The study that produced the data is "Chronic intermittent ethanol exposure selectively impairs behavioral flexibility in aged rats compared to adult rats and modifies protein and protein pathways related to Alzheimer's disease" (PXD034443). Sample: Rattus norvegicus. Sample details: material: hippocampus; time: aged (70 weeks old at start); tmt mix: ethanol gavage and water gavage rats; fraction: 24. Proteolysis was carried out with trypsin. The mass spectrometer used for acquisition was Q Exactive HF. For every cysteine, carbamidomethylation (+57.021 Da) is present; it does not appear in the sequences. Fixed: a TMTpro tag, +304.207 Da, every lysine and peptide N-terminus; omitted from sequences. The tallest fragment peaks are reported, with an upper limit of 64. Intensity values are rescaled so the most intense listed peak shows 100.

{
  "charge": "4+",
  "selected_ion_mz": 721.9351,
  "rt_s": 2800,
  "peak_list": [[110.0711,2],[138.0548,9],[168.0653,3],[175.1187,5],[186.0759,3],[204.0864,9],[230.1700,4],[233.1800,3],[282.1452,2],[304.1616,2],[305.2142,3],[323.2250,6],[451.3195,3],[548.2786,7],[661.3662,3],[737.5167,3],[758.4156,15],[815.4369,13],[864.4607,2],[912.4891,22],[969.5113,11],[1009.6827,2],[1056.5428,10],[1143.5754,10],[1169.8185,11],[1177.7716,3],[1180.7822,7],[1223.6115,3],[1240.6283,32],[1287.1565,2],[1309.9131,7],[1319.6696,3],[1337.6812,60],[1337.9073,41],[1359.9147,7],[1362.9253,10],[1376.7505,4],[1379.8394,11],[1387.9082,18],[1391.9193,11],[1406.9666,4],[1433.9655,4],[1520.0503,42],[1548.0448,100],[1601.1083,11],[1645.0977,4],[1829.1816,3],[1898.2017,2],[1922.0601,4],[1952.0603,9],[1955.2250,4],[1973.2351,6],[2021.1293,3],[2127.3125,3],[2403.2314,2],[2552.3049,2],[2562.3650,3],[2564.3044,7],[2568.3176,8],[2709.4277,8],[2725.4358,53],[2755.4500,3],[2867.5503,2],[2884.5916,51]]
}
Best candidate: KKPAPLPPSSGPGPLSQASR
P(correct): 99%
Molecular formula: C111[13C]21H221N29[15N]6O35; Monoisotopic mass: 2883.7116 Da; Share of listed intensity explained: 59%; Bond coverage: 14 of 19; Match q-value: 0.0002; Taxon: Rattus norvegicus; Order not shown by the fragments: P3-A4, P5-L6, S16-S19
Interpreted peaks: y1 at 175.1187; y5 at 548.2786; y6 at 661.3662; y7 at 758.4156; y8 at 815.4369; y9 at 912.4891; y10 at 969.5113; y11 at 1056.5428; y12 at 1143.5754; y13 at 1240.6283; y14 at 1337.6812; b1 at 737.5167; b2 at 1169.8185; b4 at 1337.9073; b6 at 1548.0448; b7 at 1645.0977; b9 at 1829.1816; b11 at 1973.2351; b13 at 2127.3125; y13-NH3 at 1223.6115; y14-H2O at 1319.6696; b10-H2O at 1898.2017; b11-H2O at 1955.2250; a4 at 1309.9131; a6 at 1520.0503; int PPS at 282.1452; intact tag at 305.2142